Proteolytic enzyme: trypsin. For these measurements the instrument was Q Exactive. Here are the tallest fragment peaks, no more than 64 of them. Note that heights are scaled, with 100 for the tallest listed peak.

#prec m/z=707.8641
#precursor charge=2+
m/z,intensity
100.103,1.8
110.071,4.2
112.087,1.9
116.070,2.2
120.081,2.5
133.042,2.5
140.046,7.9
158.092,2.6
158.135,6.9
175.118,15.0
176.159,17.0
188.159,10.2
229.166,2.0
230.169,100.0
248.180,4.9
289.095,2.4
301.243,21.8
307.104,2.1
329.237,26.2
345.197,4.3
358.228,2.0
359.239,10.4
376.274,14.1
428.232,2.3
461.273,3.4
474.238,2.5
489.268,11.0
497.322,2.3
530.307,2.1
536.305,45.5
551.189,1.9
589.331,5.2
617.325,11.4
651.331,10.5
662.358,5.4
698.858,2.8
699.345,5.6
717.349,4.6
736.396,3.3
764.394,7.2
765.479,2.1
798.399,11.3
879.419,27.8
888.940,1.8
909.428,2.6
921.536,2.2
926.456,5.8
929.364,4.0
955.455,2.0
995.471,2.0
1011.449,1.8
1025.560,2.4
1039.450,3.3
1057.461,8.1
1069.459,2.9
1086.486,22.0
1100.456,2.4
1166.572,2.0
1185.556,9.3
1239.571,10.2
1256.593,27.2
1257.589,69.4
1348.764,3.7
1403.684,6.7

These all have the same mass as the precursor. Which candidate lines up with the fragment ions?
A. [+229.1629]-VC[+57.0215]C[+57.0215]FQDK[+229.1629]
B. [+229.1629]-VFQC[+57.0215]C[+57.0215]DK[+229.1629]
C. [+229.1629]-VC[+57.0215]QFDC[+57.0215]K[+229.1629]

C, namely [+229.1629]-VC[+57.0215]QFDC[+57.0215]K[+229.1629]. The b and y ion matches total 6 for A, 6 for B and 12 for C.

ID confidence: very strong
Identified fragments: 120.081 [imm(F)], 133.042 [imm(C(cam))], 230.169 [tag ion], 301.243 [a1], 329.237 [b1], 376.274 [y1], 461.273 [a2], 489.268 [b2], 536.305 [y2], 551.189 [int C[+57.0215]QFD], 589.331 [a3], 617.325 [b3], 651.331 [y3], 698.858 [precursor-H2O²⁺], 699.345 [precursor-NH3²⁺], 736.396 [a4], 764.394 [b4], 798.399 [y4], 879.419 [b5], 909.428 [y5-NH3], 926.456 [y5], 1011.449 [a6], 1039.450 [b6], 1069.459 [y6-NH3], 1086.486 [y6]